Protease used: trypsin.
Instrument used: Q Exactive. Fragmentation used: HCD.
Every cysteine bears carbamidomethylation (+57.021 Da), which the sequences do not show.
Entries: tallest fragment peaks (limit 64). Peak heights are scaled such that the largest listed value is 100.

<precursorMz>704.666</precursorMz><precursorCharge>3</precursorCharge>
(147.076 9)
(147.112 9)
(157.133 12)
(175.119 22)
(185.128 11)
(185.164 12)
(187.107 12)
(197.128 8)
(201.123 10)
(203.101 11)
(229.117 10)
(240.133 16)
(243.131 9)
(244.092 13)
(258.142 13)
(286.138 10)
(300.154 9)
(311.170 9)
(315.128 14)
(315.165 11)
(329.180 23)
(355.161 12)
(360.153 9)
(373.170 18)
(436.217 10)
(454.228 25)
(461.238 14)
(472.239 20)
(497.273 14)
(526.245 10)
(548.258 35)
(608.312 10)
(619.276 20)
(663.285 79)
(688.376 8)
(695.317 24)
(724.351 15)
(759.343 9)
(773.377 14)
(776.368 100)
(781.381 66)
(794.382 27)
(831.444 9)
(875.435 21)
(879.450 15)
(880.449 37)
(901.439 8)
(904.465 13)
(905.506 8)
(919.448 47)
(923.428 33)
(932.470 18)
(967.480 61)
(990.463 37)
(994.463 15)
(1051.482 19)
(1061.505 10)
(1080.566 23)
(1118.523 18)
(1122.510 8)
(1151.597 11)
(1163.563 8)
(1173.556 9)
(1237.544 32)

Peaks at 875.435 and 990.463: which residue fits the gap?
The difference is 115.028, which corresponds to aspartate (D), residue mass 115.027.

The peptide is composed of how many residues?
Length: 18 residues.

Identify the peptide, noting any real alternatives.
YRDM(+15.99)LVEAGADVLDNQMR 0.99

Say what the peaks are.
m/z 175.12: y1
m/z 548.26: y4
m/z 663.29: y5
m/z 776.37: y6
m/z 875.44: y7
m/z 990.46: y8
m/z 1061.51: y9
m/z 1118.52: y10
m/z 695.32: b5
m/z 794.38: b6
m/z 923.43: b7
m/z 994.46: b8
m/z 1051.48: b9
m/z 526.25: b9 2+
m/z 1122.51: b10
m/z 1237.54: b11
m/z 619.28: b11 2+
m/z 759.34: y6-NH3
m/z 201.12: VE-CO internal
m/z 229.12: VE internal
m/z 244.09: GAD internal
m/z 286.14: ADV internal
m/z 300.15: VEA internal
m/z 315.13: AGAD internal
Apparently also in the isolation window: GSIALSVGGSYELR, 2+, precursor 704.88. Ions: b3 258.14, b4 329.18, y7 781.38, y8 880.45, y9 967.48, y10 1080.57, y11 1151.60